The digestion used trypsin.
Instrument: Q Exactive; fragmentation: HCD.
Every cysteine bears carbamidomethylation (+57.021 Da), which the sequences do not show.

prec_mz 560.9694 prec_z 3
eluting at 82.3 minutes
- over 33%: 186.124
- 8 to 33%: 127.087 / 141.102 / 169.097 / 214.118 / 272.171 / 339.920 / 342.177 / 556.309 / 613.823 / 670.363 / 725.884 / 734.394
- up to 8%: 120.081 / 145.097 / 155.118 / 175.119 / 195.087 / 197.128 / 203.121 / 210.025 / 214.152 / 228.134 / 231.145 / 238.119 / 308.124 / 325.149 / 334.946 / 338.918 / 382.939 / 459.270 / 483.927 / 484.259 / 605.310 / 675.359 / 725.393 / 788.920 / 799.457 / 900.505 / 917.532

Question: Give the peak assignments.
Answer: 175.119: y1 +R | 272.171: y2 +P | 917.532: y7 | 459.270: y7^2 | 556.309: y9^2 +GH | 613.823: y10^2 +D | 670.363: y11^2 +L | 734.394: y12^2 +Q | 214.118: b2 +NV | 342.177: b3 +Q | 799.457: y6-NH3 | 900.505: y7-NH3 | 605.310: y10-NH3^2 | 725.393: y12-H2O^2 | 725.884: y12-NH3^2 | 325.149: b3-NH3 | 186.124: a2 | 195.087: int GH | 228.134: int VQ | 120.081: imm(F)

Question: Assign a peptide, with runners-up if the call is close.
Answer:
- NVQLDGHTFQLRPR (99%)

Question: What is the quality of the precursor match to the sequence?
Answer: The calculated value is m/z 560.9691, and the resulting error is +0.5 ppm.

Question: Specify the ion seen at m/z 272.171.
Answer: m/z 272.171 is assigned as y2, that is, the last 2 residues (PR), charge 1+.

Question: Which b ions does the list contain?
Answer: b2 and b3.